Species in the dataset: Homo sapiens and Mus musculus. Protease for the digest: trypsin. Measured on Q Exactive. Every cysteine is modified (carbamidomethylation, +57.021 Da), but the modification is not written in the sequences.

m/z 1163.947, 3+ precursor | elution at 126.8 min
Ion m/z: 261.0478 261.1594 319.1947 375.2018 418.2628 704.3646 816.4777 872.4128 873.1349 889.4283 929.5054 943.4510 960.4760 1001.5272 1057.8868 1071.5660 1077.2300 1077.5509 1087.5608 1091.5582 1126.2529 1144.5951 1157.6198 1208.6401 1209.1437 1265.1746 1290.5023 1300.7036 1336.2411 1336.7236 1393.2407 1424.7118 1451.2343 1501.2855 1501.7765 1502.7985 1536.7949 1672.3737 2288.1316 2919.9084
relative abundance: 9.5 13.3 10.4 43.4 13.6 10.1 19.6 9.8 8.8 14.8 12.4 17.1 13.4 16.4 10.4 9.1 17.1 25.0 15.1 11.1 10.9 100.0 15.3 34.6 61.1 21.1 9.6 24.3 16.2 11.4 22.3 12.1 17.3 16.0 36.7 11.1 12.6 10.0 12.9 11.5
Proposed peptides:
* IFNITDNAAIKPGTPLYAAHFRPGQYVDVTAK isolated at M+1 - 90%
Intensity explained: 71% | Backbone bonds with an ion: 12 of 31 | Precursor neutral mass: 3488.819 Da (M+1 peak) | Order taken from the database: I1-F2, T5-D6, P12-R22, P23-D28, T30-K32
Fragment assignments: {"b(2)": 261.1594, "y(3)": 319.1947, "b(3)": 375.2018, "y(4)": 418.2628, "b(6)": 704.3646, "b(8)-NH3": 872.4128, "b(8)": 889.4283, "b(9)-NH3": 943.4510, "b(9)": 960.4760, "y(10)": 1077.5509, "y(20)-NH3²⁺": 1087.5608, "y(21)²⁺": 1144.5951, "p-H2O³⁺": 1157.6198, "y(22)²⁺": 1208.6401, "y(22)²⁺ M+1": 1209.1437, "y(23)²⁺": 1265.1746, "y(24)²⁺": 1300.7036, "y(25)²⁺": 1336.2411, "y(26)²⁺": 1393.2407, "y(28)²⁺": 1501.2855, "y(28)²⁺ M+1": 1501.7765, "b(15)-NH3": 1536.7949}